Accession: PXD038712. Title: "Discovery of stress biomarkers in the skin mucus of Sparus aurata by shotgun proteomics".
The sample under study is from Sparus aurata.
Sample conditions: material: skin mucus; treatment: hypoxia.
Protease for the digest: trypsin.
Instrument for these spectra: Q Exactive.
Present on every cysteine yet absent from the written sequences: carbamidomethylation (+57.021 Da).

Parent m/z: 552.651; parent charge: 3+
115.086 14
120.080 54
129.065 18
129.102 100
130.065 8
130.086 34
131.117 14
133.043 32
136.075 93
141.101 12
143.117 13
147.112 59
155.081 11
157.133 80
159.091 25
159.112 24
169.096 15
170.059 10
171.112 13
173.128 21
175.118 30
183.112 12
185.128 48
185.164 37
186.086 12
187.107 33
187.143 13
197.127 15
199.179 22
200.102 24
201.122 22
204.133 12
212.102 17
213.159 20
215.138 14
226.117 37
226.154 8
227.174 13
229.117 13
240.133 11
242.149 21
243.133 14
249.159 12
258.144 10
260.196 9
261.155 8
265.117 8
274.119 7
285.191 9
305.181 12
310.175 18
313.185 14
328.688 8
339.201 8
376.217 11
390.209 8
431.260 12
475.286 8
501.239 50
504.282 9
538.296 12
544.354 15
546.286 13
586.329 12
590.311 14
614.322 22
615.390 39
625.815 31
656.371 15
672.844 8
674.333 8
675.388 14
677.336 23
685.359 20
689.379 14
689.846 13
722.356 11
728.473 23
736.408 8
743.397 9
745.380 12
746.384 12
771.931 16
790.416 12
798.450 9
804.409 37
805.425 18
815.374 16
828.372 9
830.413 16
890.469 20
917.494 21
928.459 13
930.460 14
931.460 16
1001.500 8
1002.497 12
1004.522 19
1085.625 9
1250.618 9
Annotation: [(147.112, "y1 +K"), (544.354, "y4 +QIR"), (615.390, "y5 +A"), (728.473, "y6 +L"), (1085.625, "y9 +DEL"), (736.408, "y12(2+) +EEK"), (771.931, "y13(2+) +A"), (185.128, "b2 +LA"), (815.374, "b7"), (928.459, "b8 +L"), (129.102, "y1-H2O"), (130.086, "y1-NH3"), (157.133, "a2")]
Proposed peptide: LAEEKDELLAQIRK (prob. 0.99)
Modifications: none
Chemical formula: C72H126N20O24
Bond coverage: 8 of 13
Protein's organism: Sparus aurata
Measured neutral mass: 1654.931 Da